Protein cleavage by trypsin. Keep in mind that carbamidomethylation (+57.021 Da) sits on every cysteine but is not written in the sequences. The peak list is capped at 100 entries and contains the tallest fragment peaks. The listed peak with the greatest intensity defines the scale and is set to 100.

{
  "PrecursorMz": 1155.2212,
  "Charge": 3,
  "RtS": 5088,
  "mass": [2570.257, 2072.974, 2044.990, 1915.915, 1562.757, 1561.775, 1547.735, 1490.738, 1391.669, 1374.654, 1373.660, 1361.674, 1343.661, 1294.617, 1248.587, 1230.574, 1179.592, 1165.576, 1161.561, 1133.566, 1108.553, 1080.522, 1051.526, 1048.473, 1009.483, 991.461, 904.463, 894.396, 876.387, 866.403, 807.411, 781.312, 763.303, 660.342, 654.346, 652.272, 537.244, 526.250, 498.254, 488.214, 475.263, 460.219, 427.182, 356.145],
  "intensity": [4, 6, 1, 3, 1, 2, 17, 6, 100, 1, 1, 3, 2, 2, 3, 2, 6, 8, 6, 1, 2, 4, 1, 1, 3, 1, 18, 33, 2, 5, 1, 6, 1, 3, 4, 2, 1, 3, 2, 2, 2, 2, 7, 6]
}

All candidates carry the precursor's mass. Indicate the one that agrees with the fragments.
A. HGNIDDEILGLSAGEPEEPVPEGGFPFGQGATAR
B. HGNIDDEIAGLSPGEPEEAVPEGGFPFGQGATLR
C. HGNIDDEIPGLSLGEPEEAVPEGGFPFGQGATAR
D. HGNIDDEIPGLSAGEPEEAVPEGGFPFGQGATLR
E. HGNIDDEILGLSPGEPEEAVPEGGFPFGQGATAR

Option: C; peptide: HGNIDDEIPGLSLGEPEEAVPEGGFPFGQGATAR. b and y ions matched to peaks: 16 for A, 6 for B, 22 for C, 11 for D and 19 for E.

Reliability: very high, 99%
Fragment annotation:
- 475.26: y5
- 660.34: y7 +GQ
- 807.41: y8 +F
- 904.46: y9 +P
- 1051.53: y10 +F
- 1108.55: y11 +G
- 1165.58: y12 +G
- 1294.62: y13 +E
- 1391.67: y14 +P
- 1490.74: y15 +V
- 1561.78: y16 +A
- 2570.26: y26
- 537.24: b5
- 652.27: b6 +D
- 781.31: b7 +E
- 894.40: b8 +I
- 1048.47: b10 +PG
- 1161.56: b11 +L
- 1248.59: b12 +S
- 1361.67: b13 +L
- 1547.74: b15 +GE
- 2072.97: b20
- 1373.66: y14-18
- 1374.65: y14-17
- 763.30: b7-18
- 876.39: b8-18
- 1230.57: b12-18
- 1343.66: b13-18
- 866.40: a8
- 1133.57: a11
- 2044.99: a20
- 356.15: EPE internal
- 427.18: PEEA internal
- 488.21: PEGGF internal
- 526.25: PEEAV internal